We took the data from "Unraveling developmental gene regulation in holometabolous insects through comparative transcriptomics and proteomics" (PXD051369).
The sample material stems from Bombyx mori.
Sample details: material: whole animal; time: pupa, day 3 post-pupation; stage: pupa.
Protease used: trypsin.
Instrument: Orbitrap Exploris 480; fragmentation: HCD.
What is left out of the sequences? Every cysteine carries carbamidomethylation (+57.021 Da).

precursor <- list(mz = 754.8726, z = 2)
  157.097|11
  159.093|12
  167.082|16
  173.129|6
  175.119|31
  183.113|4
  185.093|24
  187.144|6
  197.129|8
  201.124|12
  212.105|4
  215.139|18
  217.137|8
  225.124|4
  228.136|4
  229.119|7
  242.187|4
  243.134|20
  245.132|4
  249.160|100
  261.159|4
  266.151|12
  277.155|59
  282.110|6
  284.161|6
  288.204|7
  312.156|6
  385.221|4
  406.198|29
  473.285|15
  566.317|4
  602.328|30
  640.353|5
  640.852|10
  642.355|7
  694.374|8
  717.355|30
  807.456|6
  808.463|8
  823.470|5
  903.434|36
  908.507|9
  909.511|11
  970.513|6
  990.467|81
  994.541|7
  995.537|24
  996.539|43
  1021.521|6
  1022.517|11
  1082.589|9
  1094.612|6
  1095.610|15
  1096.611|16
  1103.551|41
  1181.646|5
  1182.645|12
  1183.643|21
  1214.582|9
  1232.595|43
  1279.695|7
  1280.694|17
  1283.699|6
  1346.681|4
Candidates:
1) YLELSWDEANIR, high
Calculated monoisotopic mass: 1507.7307 Da
Precursor mass error: -0.0 ppm
Species: Bombyx mori
Observed mass: 1507.731 Da
Order taken from the database: Y1-L2, A9-N10
Peak labels: immonium W (159.093), internal LS-CO (173.129), y(1) (175.119), internal LS-H2O (183.113), internal LS (201.124), internal LE-CO (215.139), internal LE-H2O (225.124), internal NI (228.136), internal LE (243.134), a(2) (249.160), b(2) (277.155), y(2) (288.204), y(3)-NH3 (385.221), b(3) (406.198), y(4) (473.285), y(5) (602.328), y(6) (717.355), y(7) (903.434), y(8) (990.467), y(9) (1103.551), y(10)-H2O (1214.582), y(10) (1232.595)